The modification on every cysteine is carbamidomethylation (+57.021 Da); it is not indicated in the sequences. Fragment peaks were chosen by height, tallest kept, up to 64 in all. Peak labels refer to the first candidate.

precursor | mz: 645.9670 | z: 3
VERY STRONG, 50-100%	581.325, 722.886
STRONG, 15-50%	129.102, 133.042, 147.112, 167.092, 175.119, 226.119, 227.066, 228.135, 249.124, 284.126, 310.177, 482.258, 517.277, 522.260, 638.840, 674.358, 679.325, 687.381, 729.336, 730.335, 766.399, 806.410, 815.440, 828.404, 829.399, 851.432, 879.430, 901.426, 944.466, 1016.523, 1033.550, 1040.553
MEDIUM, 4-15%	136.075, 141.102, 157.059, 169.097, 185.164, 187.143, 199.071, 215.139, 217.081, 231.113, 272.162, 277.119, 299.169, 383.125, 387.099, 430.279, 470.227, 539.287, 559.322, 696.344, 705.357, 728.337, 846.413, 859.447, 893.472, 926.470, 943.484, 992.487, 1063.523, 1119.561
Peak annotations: 722.886: y12++ | 581.325: y9++ | 175.119: y1 | 517.277: y8++ | 674.358: y11++ | 766.399: y13++ | 1016.523: y8-NH3 | 133.042: immonium C(cam) | 1033.550: y8 | 638.840: y10++ | 227.066: b2-H2O | 284.126: int(PAD) | 387.099: b3-H2O | 846.413: y14++ | 136.075: immonium Y | 217.081: a2
Sequences that fit:
* EDCSPADKPYIEEARR	very strong
Mods: only the fixed ones
Bond coverage: 8 of 15
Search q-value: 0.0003
Species: Mus musculus
Observed mass: 1934.879 Da
Residues whose order the peaks leave open: E1-D2, P9-R15

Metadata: The sample under study is from Mus musculus. Recorded for this sample: material: liver; extract: carbamyl-lysine peptide immunoenrichment. Proteolytic enzyme: trypsin. Instrument = Orbitrap Fusion Lumos; fragmentation = HCD.